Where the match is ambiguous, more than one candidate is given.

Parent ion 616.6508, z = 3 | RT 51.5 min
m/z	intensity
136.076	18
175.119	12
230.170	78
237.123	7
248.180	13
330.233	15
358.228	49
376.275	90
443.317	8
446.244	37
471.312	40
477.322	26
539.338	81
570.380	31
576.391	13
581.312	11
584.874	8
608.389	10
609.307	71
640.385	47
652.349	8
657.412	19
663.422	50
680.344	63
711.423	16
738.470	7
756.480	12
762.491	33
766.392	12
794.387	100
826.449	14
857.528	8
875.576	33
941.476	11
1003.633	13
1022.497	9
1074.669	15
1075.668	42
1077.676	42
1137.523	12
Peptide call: (+229.16)-SEYANLDDATYK(+229.16), probability 0.99
Modifications: a TMT 6/10/11-plex tag on the N-terminus and a TMT 6/10/11-plex tag on K12; Formula: C76[13C]8H128N16[15N]2O28; Measured neutral mass: 1846.931 Da
Annotation:
- 136.076: immonium Y
- 230.170: tag ion
- 376.275: y1
- 446.244: b2
- 539.338: y2
- 581.312: a3
- 609.307: b3
- 640.385: y3
- 652.349: a4
- 680.344: b4
- 711.423: y4
- 766.392: a5
- 794.387: b5
- 826.449: y5
- 941.476: y6
- 1022.497: b7
- 1137.523: b8
Probable co-eluting peptide: (+229.16)-QLVSVTK(+229.16), 2+, precursor 616.90. Ions: b2 471.312, y2 477.322, b3 570.380, y3 576.391, b4 657.412, y4 663.422, b5 756.480, y5 762.491, b6 857.528, y6 875.576

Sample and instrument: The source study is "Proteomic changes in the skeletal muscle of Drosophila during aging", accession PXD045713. Sample organism: Drosophila melanogaster. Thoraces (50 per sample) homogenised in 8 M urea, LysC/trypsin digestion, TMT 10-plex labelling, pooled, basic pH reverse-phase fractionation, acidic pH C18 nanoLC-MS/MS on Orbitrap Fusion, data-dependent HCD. Recorded for this sample: run type: fraction series; strain: w1118; material: thorax (skeletal muscle), male; mixed conditions: age 1 week and 8 weeks; fraction: 5. Digestion enzyme: trypsin. Instrument used: Orbitrap Fusion. Fragmentation used: HCD.